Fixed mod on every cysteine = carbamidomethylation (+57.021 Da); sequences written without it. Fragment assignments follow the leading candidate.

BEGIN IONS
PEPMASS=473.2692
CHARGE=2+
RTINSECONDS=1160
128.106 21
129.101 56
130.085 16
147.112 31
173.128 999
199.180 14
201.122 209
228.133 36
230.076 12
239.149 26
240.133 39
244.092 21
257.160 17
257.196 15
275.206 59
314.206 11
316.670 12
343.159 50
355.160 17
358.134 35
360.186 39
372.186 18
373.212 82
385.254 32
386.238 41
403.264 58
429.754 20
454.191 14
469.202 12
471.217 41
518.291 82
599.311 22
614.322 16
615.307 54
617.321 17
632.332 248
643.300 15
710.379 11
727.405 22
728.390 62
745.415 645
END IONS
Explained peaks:
  147.112 y1+
  403.264 y3+
  518.291 y4+
  632.332 y5+
  316.670 y5++
  745.415 y6+
  373.212 y6++
  429.754 y7++
  201.122 b2+
  314.206 b3+
  129.101 y1-H2O+
  130.085 y1-NH3+
  257.160 y2-H2O+
  385.254 y3-H2O+
  386.238 y3-NH3+
  614.322 y5-H2O+
  615.307 y5-NH3+
  727.405 y6-H2O+
  728.390 y6-NH3+
  173.128 a2+
  228.133 int(LN)
  230.076 int(ND)
  343.159 int(LND)
  372.186 int(DKQ)
First choice: SLLNDKQK (0.99)
Chemical formula: C40H72N12O14
Precursor mass error: -5.5 ppm
Intensity explained: 87%
Bond coverage: 6 of 7
From protein: Uncharacterized protein (Fjoh_1547, A5FJP7)
Position in protein: 15-22
Cleavage: one end was not made by the enzyme
Order taken from the database: K6-Q7

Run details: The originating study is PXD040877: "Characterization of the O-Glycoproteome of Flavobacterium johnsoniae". The sample comes from Flavobacterium johnsoniae UW101. Sample details: strain: UW101; material: soluble fraction; extract: SDS-PAGE gel bands, trypsin digest. Proteolysis: trypsin. The instrument in this experiment was Orbitrap Fusion Lumos.